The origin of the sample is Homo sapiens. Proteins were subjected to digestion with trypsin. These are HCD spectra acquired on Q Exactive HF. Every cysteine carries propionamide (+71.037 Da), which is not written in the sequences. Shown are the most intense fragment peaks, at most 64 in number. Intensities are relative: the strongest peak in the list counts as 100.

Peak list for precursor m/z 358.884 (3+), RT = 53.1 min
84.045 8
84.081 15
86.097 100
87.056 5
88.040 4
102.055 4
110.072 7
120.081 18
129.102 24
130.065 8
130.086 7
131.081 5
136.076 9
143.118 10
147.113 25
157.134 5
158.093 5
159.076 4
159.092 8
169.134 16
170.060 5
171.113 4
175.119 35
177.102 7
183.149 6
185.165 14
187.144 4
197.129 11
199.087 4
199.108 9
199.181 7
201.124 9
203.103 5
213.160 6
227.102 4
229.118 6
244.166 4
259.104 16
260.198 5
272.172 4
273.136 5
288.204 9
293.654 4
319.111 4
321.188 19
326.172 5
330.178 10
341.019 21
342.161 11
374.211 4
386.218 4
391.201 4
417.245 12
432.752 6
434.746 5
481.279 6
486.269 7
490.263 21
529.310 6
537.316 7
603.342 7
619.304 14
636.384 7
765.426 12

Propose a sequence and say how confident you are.
LPVEVAYKR (near certain)

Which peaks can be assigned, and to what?
mz,ion
86.097,imm. L/I
175.119,y1
321.188,y8³⁺
84.081,imm. K-NH3
765.426,y6
136.076,imm. Y
84.045,imm. E-H2O
636.384,y5
537.316,y4
183.149,a2
432.752,y7²⁺
481.279,y8²⁺
158.093,y1-NH3
326.172,int. PVE
102.055,imm. E
374.211,y6-H2O²⁺